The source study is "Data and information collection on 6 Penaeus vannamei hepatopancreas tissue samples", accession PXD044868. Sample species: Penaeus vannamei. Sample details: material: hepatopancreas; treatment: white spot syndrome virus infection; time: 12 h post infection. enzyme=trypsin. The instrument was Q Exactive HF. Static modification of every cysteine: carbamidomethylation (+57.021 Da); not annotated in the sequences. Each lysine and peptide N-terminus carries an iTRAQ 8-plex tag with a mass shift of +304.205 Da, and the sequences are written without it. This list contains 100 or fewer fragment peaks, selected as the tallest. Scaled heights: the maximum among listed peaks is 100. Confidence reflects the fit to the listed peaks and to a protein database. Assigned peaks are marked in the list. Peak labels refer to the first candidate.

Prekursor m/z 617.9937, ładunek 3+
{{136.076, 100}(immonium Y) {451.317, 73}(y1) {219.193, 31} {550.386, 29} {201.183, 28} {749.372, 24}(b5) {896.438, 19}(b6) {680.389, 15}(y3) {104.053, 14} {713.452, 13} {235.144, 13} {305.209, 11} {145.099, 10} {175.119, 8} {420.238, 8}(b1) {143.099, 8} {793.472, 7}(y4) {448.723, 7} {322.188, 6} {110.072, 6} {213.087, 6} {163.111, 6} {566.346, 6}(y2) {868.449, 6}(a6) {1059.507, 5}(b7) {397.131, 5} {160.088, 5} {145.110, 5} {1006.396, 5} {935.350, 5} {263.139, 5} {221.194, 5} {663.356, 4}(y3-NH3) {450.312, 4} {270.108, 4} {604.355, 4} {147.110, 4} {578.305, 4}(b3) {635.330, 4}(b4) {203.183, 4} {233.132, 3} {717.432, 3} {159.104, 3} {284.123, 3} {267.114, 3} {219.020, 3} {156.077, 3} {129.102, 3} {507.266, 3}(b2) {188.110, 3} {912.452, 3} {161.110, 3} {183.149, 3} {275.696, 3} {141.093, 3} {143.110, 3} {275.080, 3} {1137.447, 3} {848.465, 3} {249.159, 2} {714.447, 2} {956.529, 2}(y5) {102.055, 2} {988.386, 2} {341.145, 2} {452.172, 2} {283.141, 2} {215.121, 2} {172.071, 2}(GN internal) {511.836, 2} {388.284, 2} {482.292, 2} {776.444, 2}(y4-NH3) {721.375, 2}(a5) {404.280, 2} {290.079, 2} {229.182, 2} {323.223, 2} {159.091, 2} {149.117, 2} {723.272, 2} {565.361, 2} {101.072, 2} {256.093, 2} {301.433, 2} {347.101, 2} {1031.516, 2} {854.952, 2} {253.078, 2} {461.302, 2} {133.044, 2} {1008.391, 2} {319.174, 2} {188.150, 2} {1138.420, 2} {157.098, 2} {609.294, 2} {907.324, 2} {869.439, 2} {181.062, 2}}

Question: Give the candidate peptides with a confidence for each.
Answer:
1) DSAGNFYINDK | 99%